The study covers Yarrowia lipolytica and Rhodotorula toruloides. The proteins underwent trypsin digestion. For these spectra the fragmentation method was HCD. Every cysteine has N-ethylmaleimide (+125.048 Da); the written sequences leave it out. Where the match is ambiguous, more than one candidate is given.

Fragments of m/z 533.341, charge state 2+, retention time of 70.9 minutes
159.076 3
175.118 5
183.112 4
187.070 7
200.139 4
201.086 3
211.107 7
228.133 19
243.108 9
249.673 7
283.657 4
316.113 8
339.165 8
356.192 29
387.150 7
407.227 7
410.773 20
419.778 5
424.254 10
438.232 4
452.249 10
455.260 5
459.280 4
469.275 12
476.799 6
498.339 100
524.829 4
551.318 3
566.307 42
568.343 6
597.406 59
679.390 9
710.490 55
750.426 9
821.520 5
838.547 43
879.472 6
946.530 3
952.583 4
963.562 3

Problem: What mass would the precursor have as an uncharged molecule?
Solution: M = (m/z − 1.00728) × 2 = 1064.667 Da.

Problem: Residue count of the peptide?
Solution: Number of residues: 9.

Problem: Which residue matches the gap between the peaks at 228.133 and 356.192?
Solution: The residue matching the gap of 128.059 is glutamine (Q), residue mass 128.059.

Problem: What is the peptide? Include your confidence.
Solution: LNQLVPLLR
Conf.: 99%
Runners-up: none in contention

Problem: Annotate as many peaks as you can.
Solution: 175.118: y1; 498.339: y4; 249.673: y4^2; 597.406: y5; 710.490: y6; 838.547: y7; 419.778: y7^2; 952.583: y8; 476.799: y8^2; 228.133: b2; 356.192: b3; 469.275: b4; 568.343: b5; 821.520: y7-NH3; 211.107: b2-NH3; 339.165: b3-NH3; 452.249: b4-NH3; 551.318: b5-NH3; 200.139: a2; 524.829: p-NH3^2; 243.108: int. NQ; 455.260: int. NQLV

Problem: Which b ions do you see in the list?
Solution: b2, b3, b4 and b5.

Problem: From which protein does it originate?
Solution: eIF-2-alpha kinase activator GCN1 (Rt10032_c01g0019, A0A511K6M4, Rhodotorula toruloides), residues 1700 to 1708 (not unique: other genes encoding it, 2).